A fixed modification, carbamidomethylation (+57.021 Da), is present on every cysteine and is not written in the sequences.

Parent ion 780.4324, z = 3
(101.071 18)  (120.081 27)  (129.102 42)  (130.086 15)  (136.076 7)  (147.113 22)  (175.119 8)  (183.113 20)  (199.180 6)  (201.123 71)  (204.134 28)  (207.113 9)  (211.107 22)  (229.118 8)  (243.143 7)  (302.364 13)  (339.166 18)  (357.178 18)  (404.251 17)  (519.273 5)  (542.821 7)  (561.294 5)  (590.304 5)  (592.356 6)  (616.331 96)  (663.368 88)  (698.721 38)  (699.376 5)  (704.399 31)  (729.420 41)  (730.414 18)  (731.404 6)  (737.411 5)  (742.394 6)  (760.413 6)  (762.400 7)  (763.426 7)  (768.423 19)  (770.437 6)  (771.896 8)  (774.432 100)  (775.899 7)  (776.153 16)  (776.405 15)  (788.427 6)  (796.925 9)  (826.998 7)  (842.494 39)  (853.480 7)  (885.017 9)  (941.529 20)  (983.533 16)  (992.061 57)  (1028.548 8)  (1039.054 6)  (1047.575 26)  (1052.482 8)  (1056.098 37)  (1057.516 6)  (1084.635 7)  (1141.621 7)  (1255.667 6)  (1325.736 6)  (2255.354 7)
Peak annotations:
prec-H2O^3+: 774.43
y6: 616.33
a2: 201.12
y18^2+: 992.06
y1-H2O: 129.10
y7: 729.42
y8: 842.49
y19^2+: 1056.10
y19^3+: 704.40
y2: 204.13
y19-NH3^2+: 1047.58
b2-H2O: 211.11
y1: 147.11
y17^2+: 941.53
b3: 357.18
b3-H2O: 339.17
immonium Q: 101.07
y4: 404.25
y1-NH3: 130.09
b2: 229.12
b15-H2O^2+: 853.48
y10^2+: 542.82
y10: 1084.64
y15^2+: 827.00
NK internal: 243.14
b9: 1057.52
y11^2+: 592.36
b11: 1255.67
y5: 519.27
Plausible peptides:
1. EVQTNDLKEVVNKLIPDSIGK [confident, 99%]
Formula: C102H175N27O35 | Calculated mass: 2338.2744 Da | Precursor error: +0.4 ppm | Cleavages seen: 14 of 20 | Source protein: Small ribosomal subunit protein eS1 (RPS3A, P61247) | Species: Homo sapiens | Order not fixed by the main ion series: E1-V2, N5-D6, L7-E9, N12-K13, S18-I19

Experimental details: This one is from Homo sapiens. Sample conditions: material: cultured breast cancer cells. Peptides were produced with trypsin as the protease. Fragmented by HCD.